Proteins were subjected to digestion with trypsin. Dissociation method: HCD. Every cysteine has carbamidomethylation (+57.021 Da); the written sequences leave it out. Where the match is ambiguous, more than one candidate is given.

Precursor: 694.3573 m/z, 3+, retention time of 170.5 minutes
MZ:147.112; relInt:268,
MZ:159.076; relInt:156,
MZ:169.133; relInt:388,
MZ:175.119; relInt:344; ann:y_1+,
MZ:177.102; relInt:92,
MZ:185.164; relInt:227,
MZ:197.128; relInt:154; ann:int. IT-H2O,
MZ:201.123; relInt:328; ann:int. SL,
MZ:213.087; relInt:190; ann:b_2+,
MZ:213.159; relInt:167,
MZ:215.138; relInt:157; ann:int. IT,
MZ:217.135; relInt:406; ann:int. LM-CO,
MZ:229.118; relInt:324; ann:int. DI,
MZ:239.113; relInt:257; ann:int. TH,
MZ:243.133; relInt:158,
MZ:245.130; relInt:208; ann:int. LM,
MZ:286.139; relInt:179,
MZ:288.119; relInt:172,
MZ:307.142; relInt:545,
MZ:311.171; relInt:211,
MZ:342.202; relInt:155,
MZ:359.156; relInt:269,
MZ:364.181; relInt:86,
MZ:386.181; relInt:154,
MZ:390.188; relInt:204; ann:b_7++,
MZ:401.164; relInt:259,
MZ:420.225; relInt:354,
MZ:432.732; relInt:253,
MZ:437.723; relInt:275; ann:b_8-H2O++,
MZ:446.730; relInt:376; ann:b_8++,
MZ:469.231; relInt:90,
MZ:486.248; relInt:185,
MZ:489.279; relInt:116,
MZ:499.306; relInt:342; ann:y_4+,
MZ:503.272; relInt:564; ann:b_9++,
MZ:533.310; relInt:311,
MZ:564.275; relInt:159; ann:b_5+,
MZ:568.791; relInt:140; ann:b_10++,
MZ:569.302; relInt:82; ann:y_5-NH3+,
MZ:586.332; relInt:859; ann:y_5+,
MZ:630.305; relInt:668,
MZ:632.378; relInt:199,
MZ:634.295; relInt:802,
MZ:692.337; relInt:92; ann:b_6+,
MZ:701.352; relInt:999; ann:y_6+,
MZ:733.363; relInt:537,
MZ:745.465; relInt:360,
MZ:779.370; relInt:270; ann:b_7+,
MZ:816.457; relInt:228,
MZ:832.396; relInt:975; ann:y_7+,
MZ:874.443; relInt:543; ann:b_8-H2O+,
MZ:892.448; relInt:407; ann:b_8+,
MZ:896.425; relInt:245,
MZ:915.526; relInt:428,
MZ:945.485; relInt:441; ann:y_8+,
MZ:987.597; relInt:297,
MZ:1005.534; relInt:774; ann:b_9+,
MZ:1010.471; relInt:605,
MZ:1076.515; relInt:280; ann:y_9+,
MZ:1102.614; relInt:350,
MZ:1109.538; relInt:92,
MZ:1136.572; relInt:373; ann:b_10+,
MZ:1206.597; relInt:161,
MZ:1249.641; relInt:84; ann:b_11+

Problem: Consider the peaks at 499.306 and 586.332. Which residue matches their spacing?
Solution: Between the peaks lies a gap of 87.026, matching serine (S), for which the residue mass is 87.032.

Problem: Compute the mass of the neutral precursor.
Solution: The expression (m/z − 1.00728) × 3 evaluates to 2080.050 Da.

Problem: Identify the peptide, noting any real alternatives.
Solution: PDITHQSLLMLMDSPLNR (99%)